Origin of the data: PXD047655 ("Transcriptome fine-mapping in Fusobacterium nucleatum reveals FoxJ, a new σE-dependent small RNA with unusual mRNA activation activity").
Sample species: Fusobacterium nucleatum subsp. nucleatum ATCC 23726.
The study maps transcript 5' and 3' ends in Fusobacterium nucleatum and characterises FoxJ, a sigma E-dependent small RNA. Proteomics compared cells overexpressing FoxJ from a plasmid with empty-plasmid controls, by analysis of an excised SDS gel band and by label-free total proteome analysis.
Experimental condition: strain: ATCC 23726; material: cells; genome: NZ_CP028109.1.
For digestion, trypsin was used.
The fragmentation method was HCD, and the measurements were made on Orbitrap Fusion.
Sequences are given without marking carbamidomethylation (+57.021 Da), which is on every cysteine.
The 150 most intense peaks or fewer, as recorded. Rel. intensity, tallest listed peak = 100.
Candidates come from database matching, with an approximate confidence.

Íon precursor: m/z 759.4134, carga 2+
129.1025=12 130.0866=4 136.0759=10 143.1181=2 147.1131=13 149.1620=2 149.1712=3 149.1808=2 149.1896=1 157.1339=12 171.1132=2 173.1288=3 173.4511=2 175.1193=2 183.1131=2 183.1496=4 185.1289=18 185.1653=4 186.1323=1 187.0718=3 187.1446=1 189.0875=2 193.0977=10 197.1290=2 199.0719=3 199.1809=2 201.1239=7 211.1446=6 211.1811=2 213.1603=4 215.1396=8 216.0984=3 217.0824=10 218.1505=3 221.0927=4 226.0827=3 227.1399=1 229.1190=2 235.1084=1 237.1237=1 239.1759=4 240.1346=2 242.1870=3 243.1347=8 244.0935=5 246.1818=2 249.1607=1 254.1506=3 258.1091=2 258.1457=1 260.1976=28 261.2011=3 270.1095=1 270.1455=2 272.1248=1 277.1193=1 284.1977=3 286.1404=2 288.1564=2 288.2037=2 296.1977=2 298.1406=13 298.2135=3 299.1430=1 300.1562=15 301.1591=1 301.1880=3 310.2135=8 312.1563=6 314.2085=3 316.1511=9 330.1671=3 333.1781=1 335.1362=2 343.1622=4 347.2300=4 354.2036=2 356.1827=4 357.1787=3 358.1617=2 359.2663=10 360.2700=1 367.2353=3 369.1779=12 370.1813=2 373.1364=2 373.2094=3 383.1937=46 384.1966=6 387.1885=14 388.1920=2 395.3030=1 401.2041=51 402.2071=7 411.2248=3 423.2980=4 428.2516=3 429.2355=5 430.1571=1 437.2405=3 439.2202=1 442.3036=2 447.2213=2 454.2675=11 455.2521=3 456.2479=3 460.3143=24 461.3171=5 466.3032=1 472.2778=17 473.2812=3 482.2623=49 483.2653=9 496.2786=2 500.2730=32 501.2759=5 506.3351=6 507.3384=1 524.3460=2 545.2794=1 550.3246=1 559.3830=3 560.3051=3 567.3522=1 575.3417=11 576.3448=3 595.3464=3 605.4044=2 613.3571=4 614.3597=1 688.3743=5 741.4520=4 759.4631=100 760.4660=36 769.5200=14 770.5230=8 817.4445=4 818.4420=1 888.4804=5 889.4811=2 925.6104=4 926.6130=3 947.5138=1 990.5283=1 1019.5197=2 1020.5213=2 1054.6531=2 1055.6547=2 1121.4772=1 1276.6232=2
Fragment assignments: y1-18 at 129.1025; y1-17 at 130.0866; imm Y at 136.0759; y1 at 147.1131; a2 at 193.0977; b2 at 221.0927; y2 at 246.1818; b3 at 335.1362; y3 at 347.2300; y4-18 at 442.3036; y4 at 460.3143; y4 isotope at 461.3171; y5 at 559.3830; y7 at 769.5200; y7 isotope at 770.5230; y9 at 925.6104; y9 isotope at 926.6130; y10 at 1054.6531; y10 isotope at 1055.6547
Candidate sequences:
  GYNEEGVPIVLTVK	fairly confident
Bond coverage: 10 of 13
Source protein: FMN-binding domain protein (HMPREF0397_0298, D5RAR3)
Neutral mass: 1516.812 Da